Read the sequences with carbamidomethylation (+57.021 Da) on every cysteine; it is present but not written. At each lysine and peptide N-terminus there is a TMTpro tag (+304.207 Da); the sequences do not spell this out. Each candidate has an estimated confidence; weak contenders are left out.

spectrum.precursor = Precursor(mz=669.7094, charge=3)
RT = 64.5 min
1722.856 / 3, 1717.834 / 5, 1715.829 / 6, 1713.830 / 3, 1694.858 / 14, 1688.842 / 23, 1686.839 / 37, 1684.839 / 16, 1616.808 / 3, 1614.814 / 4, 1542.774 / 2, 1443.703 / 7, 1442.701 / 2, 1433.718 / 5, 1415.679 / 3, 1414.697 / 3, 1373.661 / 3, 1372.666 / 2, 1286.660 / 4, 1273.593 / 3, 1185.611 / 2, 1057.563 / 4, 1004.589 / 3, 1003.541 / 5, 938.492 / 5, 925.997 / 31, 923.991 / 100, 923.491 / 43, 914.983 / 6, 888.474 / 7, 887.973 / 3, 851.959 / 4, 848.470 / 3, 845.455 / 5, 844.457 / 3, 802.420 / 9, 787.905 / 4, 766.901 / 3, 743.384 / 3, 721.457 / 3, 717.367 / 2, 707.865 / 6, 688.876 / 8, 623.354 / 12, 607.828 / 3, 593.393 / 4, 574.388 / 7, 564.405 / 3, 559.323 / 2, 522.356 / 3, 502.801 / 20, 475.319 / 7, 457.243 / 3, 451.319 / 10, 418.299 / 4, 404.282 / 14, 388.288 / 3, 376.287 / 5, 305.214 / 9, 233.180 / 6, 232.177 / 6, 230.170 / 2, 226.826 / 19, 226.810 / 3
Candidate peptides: {"VAVFTQGANAEAAK + a sodium ion in place of a proton (+21.982 Da) (site open)": "toss-up, 40%", "another sequence or form": "toss-up, 60%"}
Peak identities:
1722.856 / 3 "unassigned", 1717.834 / 5 "unassigned", 1715.829 / 6 "unassigned", 1713.830 / 3 "unassigned", 1694.858 / 14 "unassigned", 1688.842 / 23 "unassigned", 1686.839 / 37 "unassigned", 1684.839 / 16 "unassigned", 1616.808 / 3 "unassigned", 1614.814 / 4 "unassigned", 1542.774 / 2 "unassigned", 1443.703 / 7 "unassigned", 1442.701 / 2 "unassigned", 1433.718 / 5 "y11+", 1415.679 / 3 "unassigned", 1414.697 / 3 "unassigned", 1373.661 / 3 "unassigned", 1372.666 / 2 "unassigned", 1286.660 / 4 "y10+", 1273.593 / 3 "unassigned", 1185.611 / 2 "y9+", 1057.563 / 4 "y8+", 1004.589 / 3 "unassigned", 1003.541 / 5 "unassigned", 938.492 / 5 "unassigned", 925.997 / 31 "unassigned", 923.991 / 100 "unassigned", 923.491 / 43 "unassigned", 914.983 / 6 "unassigned", 888.474 / 7 "unassigned", 887.973 / 3 "unassigned", 851.959 / 4 "unassigned", 848.470 / 3 "unassigned", 845.455 / 5 "unassigned", 844.457 / 3 "unassigned", 802.420 / 9 "y13++", 787.905 / 4 "unassigned", 766.901 / 3 "y12++", 743.384 / 3 "unassigned", 721.457 / 3 "b4+", 717.367 / 2 "y11++", 707.865 / 6 "unassigned", 688.876 / 8 "unassigned", 623.354 / 12 "unassigned", 607.828 / 3 "unassigned", 593.393 / 4 "y3+", 574.388 / 7 "b3+", 564.405 / 3 "unassigned", 559.323 / 2 "unassigned", 522.356 / 3 "y2+", 502.801 / 20 "unassigned", 475.319 / 7 "b2+", 457.243 / 3 "unassigned", 451.319 / 10 "y1+", 418.299 / 4 "unassigned", 404.282 / 14 "b1+", 388.288 / 3 "unassigned", 376.287 / 5 "a1+", 305.214 / 9 "cleaved tag", 233.180 / 6 "unassigned", 232.177 / 6 "unassigned", 230.170 / 2 "unassigned", 226.826 / 19 "unassigned", 226.810 / 3 "unassigned"

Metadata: The proteins were cleaved with trypsin. The mass spectrometer used for acquisition was Orbitrap Fusion Lumos.